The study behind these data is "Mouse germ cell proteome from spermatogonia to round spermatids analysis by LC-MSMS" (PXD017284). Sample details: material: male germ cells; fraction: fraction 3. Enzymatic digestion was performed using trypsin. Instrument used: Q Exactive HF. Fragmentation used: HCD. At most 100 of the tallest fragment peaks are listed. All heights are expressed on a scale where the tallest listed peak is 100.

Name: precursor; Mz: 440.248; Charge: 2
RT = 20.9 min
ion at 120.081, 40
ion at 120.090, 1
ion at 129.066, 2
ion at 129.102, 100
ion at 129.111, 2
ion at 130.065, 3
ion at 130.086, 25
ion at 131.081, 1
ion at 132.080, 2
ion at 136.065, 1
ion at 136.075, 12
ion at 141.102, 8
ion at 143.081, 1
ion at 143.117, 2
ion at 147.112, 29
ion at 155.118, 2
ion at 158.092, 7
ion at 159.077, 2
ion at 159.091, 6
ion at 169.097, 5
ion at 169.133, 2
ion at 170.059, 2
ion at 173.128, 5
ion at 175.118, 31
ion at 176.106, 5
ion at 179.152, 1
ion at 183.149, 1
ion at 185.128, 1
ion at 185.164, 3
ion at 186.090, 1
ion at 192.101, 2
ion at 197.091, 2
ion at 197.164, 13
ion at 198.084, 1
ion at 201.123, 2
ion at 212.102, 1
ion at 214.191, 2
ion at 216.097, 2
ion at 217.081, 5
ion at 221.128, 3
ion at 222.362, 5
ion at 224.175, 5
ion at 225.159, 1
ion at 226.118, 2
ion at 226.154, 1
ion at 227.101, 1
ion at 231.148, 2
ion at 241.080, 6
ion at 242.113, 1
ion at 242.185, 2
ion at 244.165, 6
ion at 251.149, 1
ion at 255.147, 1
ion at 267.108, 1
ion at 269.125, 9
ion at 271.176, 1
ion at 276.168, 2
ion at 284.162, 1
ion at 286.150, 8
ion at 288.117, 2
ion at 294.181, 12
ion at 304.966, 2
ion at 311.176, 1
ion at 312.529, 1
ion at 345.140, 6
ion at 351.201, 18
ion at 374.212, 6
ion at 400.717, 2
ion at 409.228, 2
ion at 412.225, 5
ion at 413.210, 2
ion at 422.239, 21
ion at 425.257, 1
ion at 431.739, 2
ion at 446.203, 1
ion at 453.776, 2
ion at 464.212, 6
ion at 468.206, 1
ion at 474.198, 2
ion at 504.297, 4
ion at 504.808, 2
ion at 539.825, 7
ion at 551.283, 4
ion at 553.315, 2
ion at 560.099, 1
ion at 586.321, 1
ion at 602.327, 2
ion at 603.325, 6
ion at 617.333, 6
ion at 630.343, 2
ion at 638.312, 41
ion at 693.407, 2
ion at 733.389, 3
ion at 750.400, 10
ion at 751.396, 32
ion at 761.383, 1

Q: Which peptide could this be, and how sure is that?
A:
1. KLSEAGFK | 0.99

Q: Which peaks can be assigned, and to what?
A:
mz,ion
147.112,y1
294.181,y2
351.201,y3
422.239,y4
551.283,y5
638.312,y6
751.396,y7
242.185,b2
586.321,b6
733.389,b7
129.102,y1-H2O
130.086,y1-NH3
276.168,y2-H2O
224.175,b2-H2O
225.159,b2-NH3
214.191,a2
431.739,prec-NH3++
288.117,int(SEA)
345.140,int(SEAG)
120.081,Imm-F

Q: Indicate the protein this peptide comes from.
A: WD repeat-containing protein 47 (Wdr47, Q8CGF6), residues 181 to 188.

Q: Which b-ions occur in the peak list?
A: b2, b6 and b7.